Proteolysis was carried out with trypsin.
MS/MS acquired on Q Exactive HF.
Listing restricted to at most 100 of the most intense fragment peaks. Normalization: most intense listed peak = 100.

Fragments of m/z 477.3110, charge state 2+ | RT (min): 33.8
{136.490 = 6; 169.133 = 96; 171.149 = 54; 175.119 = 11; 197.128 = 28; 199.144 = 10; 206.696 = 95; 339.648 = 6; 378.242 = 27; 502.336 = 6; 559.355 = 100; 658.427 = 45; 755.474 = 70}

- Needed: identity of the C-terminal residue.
  The residue is arginine (R).

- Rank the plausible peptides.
  VVPVGTILR [very high]

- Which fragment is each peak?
  175.119: y1
502.336: y4
559.355: y5
658.427: y6
755.474: y7
378.242: y7^2
199.144: b2
171.149: a2
169.133: int VP-28
197.128: int VP

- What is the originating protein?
  Oxidative cyclase (PF0041, Q8U4N9), residues 463 to 471.

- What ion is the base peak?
  m/z: 559.355 | Ion: y5 | Description: the last 5 residues (GTILR), charge 1+